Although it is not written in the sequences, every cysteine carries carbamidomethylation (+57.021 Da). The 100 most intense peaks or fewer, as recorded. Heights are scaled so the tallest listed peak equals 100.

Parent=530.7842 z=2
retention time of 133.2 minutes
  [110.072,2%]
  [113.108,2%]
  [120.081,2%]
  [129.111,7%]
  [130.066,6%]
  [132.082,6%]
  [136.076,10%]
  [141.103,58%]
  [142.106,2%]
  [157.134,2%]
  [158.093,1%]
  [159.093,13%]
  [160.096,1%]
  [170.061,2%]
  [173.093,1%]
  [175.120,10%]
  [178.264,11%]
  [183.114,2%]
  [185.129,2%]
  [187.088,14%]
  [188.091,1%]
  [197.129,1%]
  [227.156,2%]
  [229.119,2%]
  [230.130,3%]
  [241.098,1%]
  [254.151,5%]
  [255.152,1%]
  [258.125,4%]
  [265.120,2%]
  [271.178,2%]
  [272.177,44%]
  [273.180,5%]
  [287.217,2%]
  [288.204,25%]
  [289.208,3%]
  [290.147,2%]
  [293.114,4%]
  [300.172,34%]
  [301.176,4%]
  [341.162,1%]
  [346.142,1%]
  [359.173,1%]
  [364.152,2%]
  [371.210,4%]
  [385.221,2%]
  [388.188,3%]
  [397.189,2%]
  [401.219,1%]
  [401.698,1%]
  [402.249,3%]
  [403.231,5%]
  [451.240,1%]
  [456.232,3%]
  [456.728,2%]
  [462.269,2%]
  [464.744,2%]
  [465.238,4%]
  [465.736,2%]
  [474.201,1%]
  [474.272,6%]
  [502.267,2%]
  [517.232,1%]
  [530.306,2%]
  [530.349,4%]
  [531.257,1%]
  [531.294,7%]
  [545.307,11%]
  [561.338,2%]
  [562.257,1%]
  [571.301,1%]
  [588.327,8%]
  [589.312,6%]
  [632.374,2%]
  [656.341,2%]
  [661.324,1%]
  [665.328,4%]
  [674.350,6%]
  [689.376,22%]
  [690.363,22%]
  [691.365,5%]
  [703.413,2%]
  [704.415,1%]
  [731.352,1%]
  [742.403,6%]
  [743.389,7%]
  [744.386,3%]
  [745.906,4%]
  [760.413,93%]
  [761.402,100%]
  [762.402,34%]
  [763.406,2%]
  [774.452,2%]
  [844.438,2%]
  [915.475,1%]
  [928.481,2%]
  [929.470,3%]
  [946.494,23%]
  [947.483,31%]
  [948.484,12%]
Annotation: y1 +R (175.120), y2 +L (288.204), y3 +N(deam) (403.231), y4 +W (589.312), y5 +T (690.363), y6 +A (761.402), y7 +W (947.483), b2 +IW (300.172), b3 +A (371.210), y1-NH3 (158.093), y2-NH3 (271.178), y3-H2O (385.221), y4-H2O (571.301), y6-H2O (743.389), y7-H2O (929.470), y7-H2O 2+ (465.238), a2 (272.177), int. AT (173.093), int. N(deam)L (229.119), int. WA-CO (230.130), int. WA (258.125), int. WAT-H2O (341.162), int. WAT (359.173), int. ATWN(deam) (474.201), imm(W) (159.093), imm(W) isotope (160.096), a2 isotope (273.180), y2 isotope (289.208), b2 isotope (301.176), y7-H2O 2+ isotope (465.736), y5 isotope (691.365), y6-H2O isotope (744.386), y6 isotope (762.402), y6 2nd isotope (763.406), y7 isotope (948.484)
Peptide: IWATWN(deam)LR
Certainty: moderate
Could also be: IWATWNLR at M+1, very weak
Protein: Monophenol monooxygenase protein (RHE_PD00076, Q8KIL0)
Position in protein: 354-361
Protein's organism: Rhizobium etli

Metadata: Sample species: Rhizobium etli CFN 42. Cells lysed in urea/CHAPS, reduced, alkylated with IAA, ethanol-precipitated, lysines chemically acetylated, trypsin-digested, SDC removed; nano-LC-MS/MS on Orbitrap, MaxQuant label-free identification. Recorded for this sample: strain: CFN42; material: bacteroids from root nodules; setting: symbiosis with Phaseolus vulgaris; time: 18 days post-inoculation. Digestion: trypsin. Note that the data were acquired on LTQ with HCD fragmentation.